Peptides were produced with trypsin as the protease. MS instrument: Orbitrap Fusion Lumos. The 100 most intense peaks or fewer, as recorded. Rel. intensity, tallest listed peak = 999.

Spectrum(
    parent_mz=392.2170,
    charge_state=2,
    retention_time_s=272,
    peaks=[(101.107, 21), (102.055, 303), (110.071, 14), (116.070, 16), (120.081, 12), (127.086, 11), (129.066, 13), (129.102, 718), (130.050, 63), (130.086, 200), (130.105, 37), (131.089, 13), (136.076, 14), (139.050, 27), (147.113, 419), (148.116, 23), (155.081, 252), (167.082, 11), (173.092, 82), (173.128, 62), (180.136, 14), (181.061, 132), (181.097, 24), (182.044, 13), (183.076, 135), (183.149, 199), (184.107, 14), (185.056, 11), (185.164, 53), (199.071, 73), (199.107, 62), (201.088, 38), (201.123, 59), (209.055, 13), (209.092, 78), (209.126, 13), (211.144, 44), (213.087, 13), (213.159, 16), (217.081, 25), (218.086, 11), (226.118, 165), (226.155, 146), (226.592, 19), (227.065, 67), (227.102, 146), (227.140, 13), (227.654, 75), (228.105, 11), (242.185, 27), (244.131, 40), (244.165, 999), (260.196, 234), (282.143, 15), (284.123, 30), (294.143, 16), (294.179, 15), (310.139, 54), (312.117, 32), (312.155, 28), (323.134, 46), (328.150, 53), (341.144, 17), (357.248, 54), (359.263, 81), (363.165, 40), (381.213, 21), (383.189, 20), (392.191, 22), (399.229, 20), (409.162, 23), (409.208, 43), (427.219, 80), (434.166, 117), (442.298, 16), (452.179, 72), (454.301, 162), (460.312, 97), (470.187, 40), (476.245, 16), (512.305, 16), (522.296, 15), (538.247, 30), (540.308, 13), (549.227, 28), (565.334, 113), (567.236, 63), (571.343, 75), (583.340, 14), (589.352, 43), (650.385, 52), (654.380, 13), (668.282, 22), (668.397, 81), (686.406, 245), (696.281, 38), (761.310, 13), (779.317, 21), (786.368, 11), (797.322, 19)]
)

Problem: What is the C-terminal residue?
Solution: K = lysine.

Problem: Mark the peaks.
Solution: 147.113 (y1), 244.165 (y2), 357.248 (y3), 454.301 (y4), 227.654 (y4++), 583.340 (y5), 654.380 (y6), 201.088 (b2), 129.102 (y1-H2O), 130.086 (y1-NH3), 226.155 (y2-H2O), 227.140 (y2-NH3), 565.334 (y5-H2O), 183.076 (b2-H2O), 312.117 (b3-H2O), 102.055 (a1), 173.092 (a2), 101.107 (imm. K), 130.105 (y1-H2O M+1), 131.089 (y1-NH3 M+1), 148.116 (y1 M+1)

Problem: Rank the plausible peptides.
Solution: EAEPIPK
Certainty: 0.99